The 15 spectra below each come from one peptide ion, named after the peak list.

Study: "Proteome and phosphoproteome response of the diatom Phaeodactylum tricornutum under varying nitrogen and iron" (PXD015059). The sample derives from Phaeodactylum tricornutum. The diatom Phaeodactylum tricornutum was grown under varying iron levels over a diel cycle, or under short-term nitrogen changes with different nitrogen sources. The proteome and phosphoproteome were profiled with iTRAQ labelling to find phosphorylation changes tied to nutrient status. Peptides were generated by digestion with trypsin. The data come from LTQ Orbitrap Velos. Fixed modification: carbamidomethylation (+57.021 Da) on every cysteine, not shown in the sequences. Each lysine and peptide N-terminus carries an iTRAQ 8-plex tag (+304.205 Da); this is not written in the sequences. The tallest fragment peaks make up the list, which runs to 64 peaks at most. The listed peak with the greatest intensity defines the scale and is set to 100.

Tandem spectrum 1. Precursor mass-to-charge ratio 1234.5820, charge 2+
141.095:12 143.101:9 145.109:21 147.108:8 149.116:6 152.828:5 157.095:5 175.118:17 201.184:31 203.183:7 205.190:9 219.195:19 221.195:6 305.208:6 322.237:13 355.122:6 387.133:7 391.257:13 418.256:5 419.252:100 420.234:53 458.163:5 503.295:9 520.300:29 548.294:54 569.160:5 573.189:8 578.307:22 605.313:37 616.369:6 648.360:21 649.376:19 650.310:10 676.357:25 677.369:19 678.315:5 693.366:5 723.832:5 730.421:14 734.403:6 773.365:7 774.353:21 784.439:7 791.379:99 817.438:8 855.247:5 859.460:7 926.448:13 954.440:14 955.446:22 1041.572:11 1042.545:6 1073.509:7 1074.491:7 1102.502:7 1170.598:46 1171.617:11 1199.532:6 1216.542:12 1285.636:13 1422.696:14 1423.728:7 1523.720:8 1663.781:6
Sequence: DTGVGM[Oxidation]THDEM[Oxidation]VENLGTVAR 90%
Modified residues: oxidation on M6 and oxidation on M11
Calculated monoisotopic mass: 2467.1626 Da
Source protein: Heat shock protein 90 (PTTT1_LOCUS36965, A0A8J9SS28)
Species: Phaeodactylum tricornutum
Residues the ladder does not order: T2-G3, M6-V12, G16-A19
Interpreted peaks: 175.118 (y(1)), 503.295 (y(5)), 616.369 (y(6)), 730.421 (y(7)), 859.460 (y(8)), 420.234 (b(1)), 578.307 (b(3)), 677.369 (b(4)), 734.403 (b(5)), 1041.572 (y(10)-CH4SO), 1285.636 (y(12)-CH4SO), 1422.696 (y(13)-CH4SO), 817.438 (b(6)-CH4SO), 1216.542 (b(9)-H2O), 649.376 (a(4))

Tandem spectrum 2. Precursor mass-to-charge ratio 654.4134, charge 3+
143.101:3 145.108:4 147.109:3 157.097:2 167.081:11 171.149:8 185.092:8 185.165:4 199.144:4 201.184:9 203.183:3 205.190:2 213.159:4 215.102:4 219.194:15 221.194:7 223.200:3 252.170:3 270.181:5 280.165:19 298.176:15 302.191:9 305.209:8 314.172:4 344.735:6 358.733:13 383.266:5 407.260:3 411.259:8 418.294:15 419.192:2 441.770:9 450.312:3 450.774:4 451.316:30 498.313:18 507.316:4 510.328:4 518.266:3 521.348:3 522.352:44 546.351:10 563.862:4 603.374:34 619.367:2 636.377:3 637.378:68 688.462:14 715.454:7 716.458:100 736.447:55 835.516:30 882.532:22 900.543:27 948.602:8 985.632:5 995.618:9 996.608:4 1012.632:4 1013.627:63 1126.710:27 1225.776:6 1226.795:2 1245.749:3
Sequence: IQGIPSLIVVDAK 99%
Modified residues: only the fixed ones
Calculated monoisotopic mass: 1960.2182 Da
Source protein: Thioredoxin domain-containing protein (PTTT1_LOCUS10947, A0A8J9SYI2)
Species: Phaeodactylum tricornutum
Residues the ladder does not order: P5-S6
Interpreted peaks: 451.316 (y(1)), 522.352 (y(2)), 637.378 (y(3)), 736.447 (y(4)), 835.516 (y(5)), 948.602 (y(6)), 418.294 (b(1)), 546.351 (b(2)), 603.374 (b(3)), 716.458 (b(4)), 900.543 (b(6)), 1013.627 (b(7)), 1126.710 (b(8)), 1225.776 (b(9)), 619.367 (y(3)-H2O), 882.532 (b(6)-H2O), 995.618 (b(7)-H2O), 996.608 (b(7)-NH3), 688.462 (a(4)), 985.632 (a(7)), 157.097 (internal-PS-CO), 167.081 (internal-PS-H2O), 171.149 (internal-VV-CO), 185.092 (internal-PS), 185.165 (internal-IV-CO), 199.144 (internal-VV), 213.159 (internal-IV), 215.102 (internal-VD), 280.165 (internal-IPS-H2O), 298.176 (internal-IPS), 314.172 (internal-VVD), 411.259 (internal-IPSL), 510.328 (internal-PSLIV), 305.209 (cleaved tag)

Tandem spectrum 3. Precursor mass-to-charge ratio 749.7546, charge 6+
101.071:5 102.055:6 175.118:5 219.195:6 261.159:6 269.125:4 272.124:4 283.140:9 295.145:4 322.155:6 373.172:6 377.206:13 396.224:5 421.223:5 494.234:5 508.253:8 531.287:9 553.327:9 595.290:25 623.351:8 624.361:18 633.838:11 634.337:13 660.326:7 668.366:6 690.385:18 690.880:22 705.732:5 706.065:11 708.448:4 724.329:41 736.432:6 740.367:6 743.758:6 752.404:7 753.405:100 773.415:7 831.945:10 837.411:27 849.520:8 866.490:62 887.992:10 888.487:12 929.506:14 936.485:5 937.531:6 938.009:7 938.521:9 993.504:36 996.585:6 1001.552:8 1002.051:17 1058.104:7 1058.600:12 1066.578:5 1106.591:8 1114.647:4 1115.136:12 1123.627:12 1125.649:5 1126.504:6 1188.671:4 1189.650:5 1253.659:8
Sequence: TFAEIPNGFAAFKEIPAGGLVQLLFFIGVLESSVM[Oxidation]R 90%
Modified residues: oxidation on M35
Calculated monoisotopic mass: 4492.4694 Da
Residues the ladder does not order: T1-F2, P6-K13, I15-F25
Interpreted peaks: 175.118 (y(1)), 322.155 (y(2)), 421.223 (y(3)), 508.253 (y(4)), 595.290 (y(5)), 724.329 (y(6)), 837.411 (y(7)), 936.485 (y(8)), 993.504 (y(9)), 1106.591 (y(10)), 1253.659 (y(11)), 553.327 (b(2)), 624.361 (b(3)), 753.405 (b(4)), 866.490 (b(5)), 1002.051 (b(13) 2+), 1066.578 (b(14) 2+), 531.287 (y(5)-CH4SO), 660.326 (y(6)-CH4SO), 773.415 (y(7)-CH4SO), 929.506 (y(9)-CH4SO), 1189.650 (y(11)-CH4SO), 261.159 (internal-LF), 269.125 (internal-PNG), 283.140 (internal-PAGG), 295.145 (internal-FF), 396.224 (internal-PAGGL), 101.071 (imm(Q)), 102.055 (imm(E))

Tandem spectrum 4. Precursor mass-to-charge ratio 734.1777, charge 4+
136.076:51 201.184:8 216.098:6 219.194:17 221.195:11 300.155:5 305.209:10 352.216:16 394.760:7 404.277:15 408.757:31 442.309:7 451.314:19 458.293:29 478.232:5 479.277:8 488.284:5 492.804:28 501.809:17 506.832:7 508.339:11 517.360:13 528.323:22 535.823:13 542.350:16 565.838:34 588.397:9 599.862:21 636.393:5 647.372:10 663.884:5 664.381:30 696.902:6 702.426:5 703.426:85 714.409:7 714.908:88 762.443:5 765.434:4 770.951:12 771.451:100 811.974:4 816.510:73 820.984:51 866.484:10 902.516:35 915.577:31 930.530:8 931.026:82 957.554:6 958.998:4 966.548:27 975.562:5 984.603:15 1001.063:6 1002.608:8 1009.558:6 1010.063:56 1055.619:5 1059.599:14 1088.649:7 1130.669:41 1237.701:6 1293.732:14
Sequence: VLADIVSAGYVLTEDAEKK 99%
Modified residues: only the fixed ones
Calculated monoisotopic mass: 2932.6889 Da
Residues the ladder does not order: none
Interpreted peaks: 451.314 (y(1)), 442.309 (y(2) 2+), 506.832 (y(3) 2+), 542.350 (y(4) 2+), 599.862 (y(5) 2+), 664.381 (y(6) 2+), 714.908 (y(7) 2+), 771.451 (y(8) 2+), 820.984 (y(9) 2+), 902.516 (y(10) 2+), 931.026 (y(11) 2+), 966.548 (y(12) 2+), 1010.063 (y(13) 2+), 1059.599 (y(14) 2+), 404.277 (b(1)), 517.360 (b(2)), 588.397 (b(3)), 703.426 (b(4)), 816.510 (b(5)), 915.577 (b(6)), 1002.608 (b(7)), 1130.669 (b(9)), 1293.732 (b(10)), 762.443 (y(8)-H2O 2+), 811.974 (y(9)-H2O 2+), 1001.063 (y(13)-H2O 2+), 984.603 (b(7)-H2O), 216.098 (internal-SAG), 300.155 (internal-LAD), 136.076 (imm(Y)), 305.209 (cleaved tag)

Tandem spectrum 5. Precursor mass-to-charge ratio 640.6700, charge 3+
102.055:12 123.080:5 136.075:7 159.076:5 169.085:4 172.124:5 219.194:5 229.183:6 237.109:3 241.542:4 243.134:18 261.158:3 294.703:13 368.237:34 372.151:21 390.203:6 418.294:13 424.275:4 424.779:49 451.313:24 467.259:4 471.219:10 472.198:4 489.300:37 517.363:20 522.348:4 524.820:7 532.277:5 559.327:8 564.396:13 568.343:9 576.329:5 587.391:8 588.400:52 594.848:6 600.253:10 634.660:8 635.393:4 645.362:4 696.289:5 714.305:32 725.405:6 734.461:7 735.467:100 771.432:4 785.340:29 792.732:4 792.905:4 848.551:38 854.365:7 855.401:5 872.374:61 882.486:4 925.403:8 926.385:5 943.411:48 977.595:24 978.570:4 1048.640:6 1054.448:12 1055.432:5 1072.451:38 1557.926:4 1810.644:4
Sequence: IVAFLEASANEVHTD 99%
Modified residues: only the fixed ones
Calculated monoisotopic mass: 1918.9943 Da
Source protein: COP9 signalosome complex subunit 8 (PTTT1_LOCUS30786, A0A8J9S803)
Species: Phaeodactylum tricornutum
Residues the ladder does not order: H13-D15
Interpreted peaks: 372.151 (y(3)), 471.219 (y(4)), 600.253 (y(5)), 714.305 (y(6)), 785.340 (y(7)), 872.374 (y(8)), 943.411 (y(9)), 1072.451 (y(10)), 418.294 (b(1)), 517.363 (b(2)), 588.400 (b(3)), 735.467 (b(4)), 848.551 (b(5)), 977.595 (b(6)), 1048.640 (b(7)), 696.289 (y(6)-H2O), 854.365 (y(8)-H2O), 925.403 (y(9)-H2O), 926.385 (y(9)-NH3), 1054.448 (y(10)-H2O), 1055.432 (y(10)-NH3), 634.660 (precursor-H2O 3+), 159.076 (internal-AS), 243.134 (internal-LE), 261.158 (internal-FL), 390.203 (internal-FLE), 102.055 (imm(E))

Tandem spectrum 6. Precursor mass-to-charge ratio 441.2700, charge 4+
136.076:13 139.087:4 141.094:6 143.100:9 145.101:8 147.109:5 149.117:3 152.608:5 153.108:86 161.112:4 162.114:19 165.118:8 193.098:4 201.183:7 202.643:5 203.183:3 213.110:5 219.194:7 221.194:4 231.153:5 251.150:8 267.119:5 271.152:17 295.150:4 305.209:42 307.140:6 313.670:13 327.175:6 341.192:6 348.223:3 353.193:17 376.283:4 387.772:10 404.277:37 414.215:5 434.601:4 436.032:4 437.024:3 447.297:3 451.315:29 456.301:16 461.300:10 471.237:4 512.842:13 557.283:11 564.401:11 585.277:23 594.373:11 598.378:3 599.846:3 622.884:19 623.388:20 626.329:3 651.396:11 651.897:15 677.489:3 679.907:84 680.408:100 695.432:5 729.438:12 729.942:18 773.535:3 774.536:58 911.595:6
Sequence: VGGGYLHPLLK 90%
Modified residues: only the fixed ones
Calculated monoisotopic mass: 1761.0762 Da
Source protein: phenylalanine--tRNA ligase (PTTT1_LOCUS27615, A0A8J9S8V4)
Species: Phaeodactylum tricornutum
Residues the ladder does not order: none
Interpreted peaks: 451.315 (y(1)), 564.401 (y(2)), 677.489 (y(3)), 774.536 (y(4)), 387.772 (y(4) 2+), 911.595 (y(5)), 456.301 (y(5) 2+), 512.842 (y(6) 2+), 594.373 (y(7) 2+), 622.884 (y(8) 2+), 651.396 (y(9) 2+), 434.601 (y(9) 3+), 679.907 (y(10) 2+), 404.277 (b(1)), 461.300 (b(2)), 599.846 (b(9) 2+), 376.283 (a(1)), 414.215 (internal-YLH), 471.237 (internal-GYLH), 136.076 (imm(Y)), 305.209 (cleaved tag), 623.388 (y(8) 2+ iso1), 651.897 (y(9) 2+ iso1), 680.408 (y(10) 2+ iso1)

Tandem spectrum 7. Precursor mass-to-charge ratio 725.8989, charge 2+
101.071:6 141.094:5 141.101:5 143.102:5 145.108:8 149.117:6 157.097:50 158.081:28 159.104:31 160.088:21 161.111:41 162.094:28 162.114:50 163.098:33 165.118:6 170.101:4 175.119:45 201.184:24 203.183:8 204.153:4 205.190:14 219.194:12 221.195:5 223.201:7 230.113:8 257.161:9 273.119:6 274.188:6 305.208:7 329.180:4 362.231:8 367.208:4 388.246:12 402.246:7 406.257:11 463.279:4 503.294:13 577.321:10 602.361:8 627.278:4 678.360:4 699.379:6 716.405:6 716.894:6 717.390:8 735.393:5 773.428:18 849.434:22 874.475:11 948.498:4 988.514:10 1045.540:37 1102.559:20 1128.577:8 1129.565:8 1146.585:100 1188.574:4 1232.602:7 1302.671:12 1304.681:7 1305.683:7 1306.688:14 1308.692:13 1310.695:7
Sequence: TGNTGNVTQVR 99%
Modified residues: only the fixed ones
Calculated monoisotopic mass: 1449.7843 Da
Source protein: 40S ribosomal protein S28 (PTTT1_LOCUS34572, A0A8J9X957)
Species: Phaeodactylum tricornutum
Residues the ladder does not order: none
Interpreted peaks: 175.119 (y(1)), 274.188 (y(2)), 402.246 (y(3)), 503.294 (y(4)), 602.361 (y(5)), 716.405 (y(6)), 773.428 (y(7)), 874.475 (y(8)), 988.514 (y(9)), 1045.540 (y(10)), 406.257 (b(1)), 463.279 (b(2)), 577.321 (b(3)), 735.393 (b(5)), 849.434 (b(6)), 948.498 (b(7)), 257.161 (y(2)-NH3), 699.379 (y(6)-NH3), 716.894 (precursor-H2O 2+), 717.390 (precursor-NH3 2+), 273.119 (internal-GNT), 329.180 (internal-VTQ), 101.071 (imm(Q))

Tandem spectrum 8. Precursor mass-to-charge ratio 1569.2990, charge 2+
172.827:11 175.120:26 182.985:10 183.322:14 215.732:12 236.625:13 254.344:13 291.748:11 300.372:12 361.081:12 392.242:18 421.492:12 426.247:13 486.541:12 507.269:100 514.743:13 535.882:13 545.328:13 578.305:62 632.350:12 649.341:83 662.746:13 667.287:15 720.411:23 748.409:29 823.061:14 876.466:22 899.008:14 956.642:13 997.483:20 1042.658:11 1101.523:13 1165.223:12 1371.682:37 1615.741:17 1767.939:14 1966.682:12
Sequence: SDAAVQFIDSALEDNFIFASLSSTER 90%
Modified residues: only the fixed ones
Calculated monoisotopic mass: 3136.5507 Da
Source protein: cGMP-dependent protein kinase (PHATRDRAFT_3120, B7FQ87)
Species: Phaeodactylum tricornutum
Residues the ladder does not order: F7-L12, E13-D14, N15-I17, F18-E25
Interpreted peaks: 175.120 (y(1)), 997.483 (y(9)), 1371.682 (y(12)), 1615.741 (y(14)), 392.242 (b(1)), 507.269 (b(2)), 578.305 (b(3)), 649.341 (b(4)), 748.409 (b(5)), 876.466 (b(6)), 720.411 (a(5))

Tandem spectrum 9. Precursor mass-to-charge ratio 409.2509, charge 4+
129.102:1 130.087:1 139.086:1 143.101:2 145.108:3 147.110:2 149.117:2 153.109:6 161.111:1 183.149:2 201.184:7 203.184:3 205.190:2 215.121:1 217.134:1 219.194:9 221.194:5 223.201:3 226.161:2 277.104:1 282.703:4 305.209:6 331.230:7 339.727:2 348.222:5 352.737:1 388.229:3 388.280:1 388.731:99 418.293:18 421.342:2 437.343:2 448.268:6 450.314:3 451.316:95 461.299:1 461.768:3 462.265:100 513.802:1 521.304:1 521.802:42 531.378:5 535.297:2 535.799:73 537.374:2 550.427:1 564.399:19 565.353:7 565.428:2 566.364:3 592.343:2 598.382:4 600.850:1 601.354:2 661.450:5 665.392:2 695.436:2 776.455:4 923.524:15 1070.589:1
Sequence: LRSDFFLK 95%
Modified residues: only the fixed ones
Calculated monoisotopic mass: 1632.9813 Da
Source protein: Peroxidase domain-containing protein (PHATRDRAFT_bd1645, B7S401)
Species: Phaeodactylum tricornutum
Residues the ladder does not order: R2-D4
Interpreted peaks: 451.316 (y(1)), 226.161 (y(1) 2+), 564.399 (y(2)), 282.703 (y(2) 2+), 418.293 (b(1)), 776.455 (b(4)), 388.731 (b(4) 2+), 923.524 (b(5)), 462.265 (b(5) 2+), 1070.589 (b(6)), 535.799 (b(6) 2+), 592.343 (b(7) 2+), 521.802 (y(6)-H2O 2+), 305.209 (cleaved tag)

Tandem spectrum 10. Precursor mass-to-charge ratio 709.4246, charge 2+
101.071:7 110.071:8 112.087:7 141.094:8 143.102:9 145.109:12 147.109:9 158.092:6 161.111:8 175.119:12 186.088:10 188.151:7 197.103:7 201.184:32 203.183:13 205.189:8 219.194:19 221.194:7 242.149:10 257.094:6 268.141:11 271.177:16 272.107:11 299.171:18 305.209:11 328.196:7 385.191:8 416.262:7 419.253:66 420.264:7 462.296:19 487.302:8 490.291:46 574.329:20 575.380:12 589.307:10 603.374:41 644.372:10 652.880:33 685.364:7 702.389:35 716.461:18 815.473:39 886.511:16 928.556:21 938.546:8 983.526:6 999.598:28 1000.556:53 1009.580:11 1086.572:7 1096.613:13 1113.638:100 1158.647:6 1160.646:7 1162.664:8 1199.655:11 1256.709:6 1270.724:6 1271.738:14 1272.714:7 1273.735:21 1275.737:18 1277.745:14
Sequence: NALLQSAAGRL 99%
Modified residues: only the fixed ones
Calculated monoisotopic mass: 1416.8356 Da
Source protein: Uncharacterized protein (PTTT1_LOCUS53804, A0A8J9U042)
Species: Phaeodactylum tricornutum
Residues the ladder does not order: A8-L11
Interpreted peaks: 416.262 (y(4)), 487.302 (y(5)), 574.329 (y(6)), 702.389 (y(7)), 815.473 (y(8)), 928.556 (y(9)), 999.598 (y(10)), 419.253 (b(1)), 490.291 (b(2)), 603.374 (b(3)), 716.461 (b(4)), 271.177 (y(2)-NH3), 328.196 (y(3)-NH3), 685.364 (y(7)-NH3), 1113.638 (b(9)-NH3), 462.296 (a(2)), 575.380 (a(3)), 242.149 (internal-LQ), 101.071 (imm(Q)), 112.087 (imm(R-NH3))

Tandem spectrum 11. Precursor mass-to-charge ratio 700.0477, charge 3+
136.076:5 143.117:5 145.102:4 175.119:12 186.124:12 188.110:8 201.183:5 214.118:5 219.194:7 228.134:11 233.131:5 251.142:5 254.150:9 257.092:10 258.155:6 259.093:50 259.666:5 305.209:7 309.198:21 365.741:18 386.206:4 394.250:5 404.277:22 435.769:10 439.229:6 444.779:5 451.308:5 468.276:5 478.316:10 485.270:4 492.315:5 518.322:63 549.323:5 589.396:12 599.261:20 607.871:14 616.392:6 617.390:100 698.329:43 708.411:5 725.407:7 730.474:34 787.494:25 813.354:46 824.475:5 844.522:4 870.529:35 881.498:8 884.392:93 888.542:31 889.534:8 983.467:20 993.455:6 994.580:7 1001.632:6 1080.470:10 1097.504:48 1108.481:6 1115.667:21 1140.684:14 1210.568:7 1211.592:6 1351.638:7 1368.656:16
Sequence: VNVIGTLNVADVCYTR 99%
Modified residues: only the fixed ones
Calculated monoisotopic mass: 2097.1195 Da
Source protein: RmlD-like substrate binding domain-containing protein (PHATRDRAFT_23281, B7GAV2)
Species: Phaeodactylum tricornutum
Residues the ladder does not order: Y14-T15
Interpreted peaks: 175.119 (y(1)), 439.229 (y(3)), 599.261 (y(4)), 698.329 (y(5)), 813.354 (y(6)), 884.392 (y(7)), 983.467 (y(8)), 1097.504 (y(9)), 1368.656 (y(12)), 404.277 (b(1)), 518.322 (b(2)), 617.390 (b(3)), 730.474 (b(4)), 787.494 (b(5)), 888.542 (b(6)), 1001.632 (b(7)), 1115.667 (b(8)), 258.155 (y(2)-H2O), 1080.470 (y(9)-NH3), 1351.638 (y(12)-NH3), 870.529 (b(6)-H2O), 589.396 (a(3)), 186.124 (internal-NV-CO), 214.118 (internal-NV), 228.134 (internal-LN), 136.076 (imm(Y))

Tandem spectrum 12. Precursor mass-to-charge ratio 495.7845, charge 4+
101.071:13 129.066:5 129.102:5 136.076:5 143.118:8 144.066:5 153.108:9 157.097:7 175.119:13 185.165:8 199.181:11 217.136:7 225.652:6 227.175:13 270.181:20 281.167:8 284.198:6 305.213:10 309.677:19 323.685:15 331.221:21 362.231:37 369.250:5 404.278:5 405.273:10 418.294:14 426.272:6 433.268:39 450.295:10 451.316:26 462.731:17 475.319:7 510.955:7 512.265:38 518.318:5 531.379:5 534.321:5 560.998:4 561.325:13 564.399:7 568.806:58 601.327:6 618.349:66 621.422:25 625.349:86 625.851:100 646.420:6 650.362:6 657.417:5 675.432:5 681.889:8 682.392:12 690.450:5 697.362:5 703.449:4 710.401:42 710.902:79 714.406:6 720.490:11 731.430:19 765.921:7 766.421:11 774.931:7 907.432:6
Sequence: GAQGILLVYDVTDRR 99%
Modified residues: only the fixed ones
Calculated monoisotopic mass: 1979.1107 Da
Source protein: Ras-related protein Rab-1 (PTTT1_LOCUS31485, A0A8J9SAD2)
Species: Phaeodactylum tricornutum
Residues the ladder does not order: Y9-D10, V11-D13
Interpreted peaks: 175.119 (y(1)), 331.221 (y(2)), 323.685 (y(5) 2+), 462.731 (y(7) 2+), 512.265 (y(8) 2+), 568.806 (y(9) 2+), 625.349 (y(10) 2+), 681.889 (y(11) 2+), 710.401 (y(12) 2+), 362.231 (b(1)), 433.268 (b(2)), 561.325 (b(3)), 618.349 (b(4)), 731.430 (b(5)), 907.432 (y(7)-NH3), 765.921 (y(13)-NH3 2+), 601.327 (b(4)-NH3), 714.406 (b(5)-NH3), 405.273 (a(2)), 199.181 (internal-IL-CO), 227.175 (internal-IL), 284.198 (internal-GIL), 101.071 (imm(Q)), 136.076 (imm(Y)), 305.213 (cleaved tag), 625.851 (y(10) 2+ iso1), 682.392 (y(11) 2+ iso1), 766.421 (y(13)-NH3 2+ iso1)

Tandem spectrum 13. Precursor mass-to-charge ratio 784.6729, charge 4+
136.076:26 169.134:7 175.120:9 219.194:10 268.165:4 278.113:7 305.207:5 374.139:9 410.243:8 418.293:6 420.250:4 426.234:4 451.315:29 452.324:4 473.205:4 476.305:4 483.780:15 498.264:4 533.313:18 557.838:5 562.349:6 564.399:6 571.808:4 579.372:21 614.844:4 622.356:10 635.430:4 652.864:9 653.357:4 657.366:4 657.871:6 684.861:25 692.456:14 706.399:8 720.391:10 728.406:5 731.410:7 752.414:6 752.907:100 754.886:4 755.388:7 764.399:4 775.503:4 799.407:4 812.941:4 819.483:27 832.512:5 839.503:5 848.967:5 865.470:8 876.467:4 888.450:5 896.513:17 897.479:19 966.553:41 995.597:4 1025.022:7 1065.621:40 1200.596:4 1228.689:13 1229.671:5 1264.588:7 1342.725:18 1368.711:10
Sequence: LSSGGLFVYNPVAGTPEM[Oxidation]VGM[Oxidation]LQK 99%
Modified residues: oxidation on M18 and oxidation on M21
Calculated monoisotopic mass: 3134.6606 Da
Source protein: Uncharacterized protein (PTTT1_LOCUS52116, A0A8J9TZC9)
Species: Phaeodactylum tricornutum
Residues the ladder does not order: S2-G5, P11-V12, A13-T15, P16-E17
Interpreted peaks: 451.315 (y(1)), 579.372 (y(2)), 692.456 (y(3)), 839.503 (y(4)), 420.250 (y(4) 2+), 896.513 (y(5)), 995.597 (y(6)), 571.808 (y(7) 2+), 1368.711 (y(9)), 684.861 (y(9) 2+), 799.407 (y(12) 2+), 897.479 (y(14) 2+), 418.293 (b(1)), 706.399 (b(5)), 819.483 (b(6)), 966.553 (b(7)), 1065.621 (b(8)), 1228.689 (b(9)), 1342.725 (b(10)), 562.349 (y(2)-NH3), 832.512 (y(5)-CH4SO), 652.864 (y(9)-CH4SO 2+), 754.886 (y(11)-H2O 2+), 755.388 (y(11)-NH3 2+), 865.470 (y(14)-CH4SO 2+), 268.165 (internal-PVA), 278.113 (internal-YN), 374.139 (internal-PEM[Oxidation]), 426.234 (internal-PVAGT), 473.205 (internal-PEM[Oxidation]V), 136.076 (imm(Y))

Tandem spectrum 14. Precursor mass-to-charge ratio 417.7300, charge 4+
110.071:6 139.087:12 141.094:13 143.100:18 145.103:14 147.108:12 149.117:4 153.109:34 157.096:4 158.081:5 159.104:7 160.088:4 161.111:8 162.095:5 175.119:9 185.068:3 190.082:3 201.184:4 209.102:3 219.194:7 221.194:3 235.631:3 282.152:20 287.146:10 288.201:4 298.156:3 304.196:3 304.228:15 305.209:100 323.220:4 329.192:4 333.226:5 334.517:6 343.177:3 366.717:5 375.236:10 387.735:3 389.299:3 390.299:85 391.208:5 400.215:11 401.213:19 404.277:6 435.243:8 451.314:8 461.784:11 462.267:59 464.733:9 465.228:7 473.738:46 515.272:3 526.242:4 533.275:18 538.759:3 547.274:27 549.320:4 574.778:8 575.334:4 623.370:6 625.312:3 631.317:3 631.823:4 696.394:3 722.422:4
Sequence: NAAHTM[Oxidation]FLSSLR 90%
Modified residues: oxidation on M6
Calculated monoisotopic mass: 1666.8768 Da
Source protein: ubiquitinyl hydrolase 1 (PTTT1_LOCUS21965, A0A8J9S6J5)
Species: Phaeodactylum tricornutum
Residues the ladder does not order: A2-T5
Interpreted peaks: 175.119 (y(1)), 288.201 (y(2)), 375.236 (y(3)), 462.267 (y(4)), 722.422 (y(6)), 625.312 (y(11) 2+), 400.215 (b(5) 2+), 473.738 (b(6) 2+), 547.274 (b(7) 2+), 464.733 (b(6)-H2O 2+), 465.228 (b(6)-NH3 2+), 538.759 (b(7)-NH3 2+), 110.071 (imm(H))

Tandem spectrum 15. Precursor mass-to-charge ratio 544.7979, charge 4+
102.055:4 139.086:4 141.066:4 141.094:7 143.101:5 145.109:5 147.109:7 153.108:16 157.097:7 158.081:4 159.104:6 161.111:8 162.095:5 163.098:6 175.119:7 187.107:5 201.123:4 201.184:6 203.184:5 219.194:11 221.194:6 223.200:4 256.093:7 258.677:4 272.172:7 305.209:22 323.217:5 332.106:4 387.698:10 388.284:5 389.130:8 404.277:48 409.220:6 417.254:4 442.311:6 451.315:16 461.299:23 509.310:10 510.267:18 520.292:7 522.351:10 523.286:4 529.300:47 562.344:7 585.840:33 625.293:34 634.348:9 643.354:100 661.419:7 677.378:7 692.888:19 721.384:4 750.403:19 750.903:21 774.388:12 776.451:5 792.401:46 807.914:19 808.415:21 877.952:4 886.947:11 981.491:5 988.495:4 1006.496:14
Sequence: VGTDDVDLKDTAYR 99%
Modified residues: only the fixed ones
Calculated monoisotopic mass: 2175.1633 Da
Source protein: Alanine--tRNA ligase (PHATRDRAFT_15186, B7G7J0)
Species: Phaeodactylum tricornutum
Residues the ladder does not order: A12-Y13
Interpreted peaks: 175.119 (y(1)), 409.220 (y(3)), 510.267 (y(4)), 625.293 (y(5)), 529.300 (y(6) 2+), 585.840 (y(7) 2+), 643.354 (y(8) 2+), 692.888 (y(9) 2+), 750.403 (y(10) 2+), 807.914 (y(11) 2+), 886.947 (y(13) 2+), 404.277 (b(1)), 461.299 (b(2)), 562.344 (b(3)), 677.378 (b(4)), 792.401 (b(5)), 1006.496 (b(7)), 776.451 (b(9) 2+), 520.292 (y(6)-H2O 2+), 634.348 (y(8)-H2O 2+), 877.952 (y(13)-H2O 2+), 774.388 (b(5)-H2O), 988.495 (b(7)-H2O), 332.106 (internal-TDD), 389.130 (internal-GTDD), 661.419 (internal-DLK), 305.209 (cleaved tag), 750.903 (y(10) 2+ iso1), 808.415 (y(11) 2+ iso1)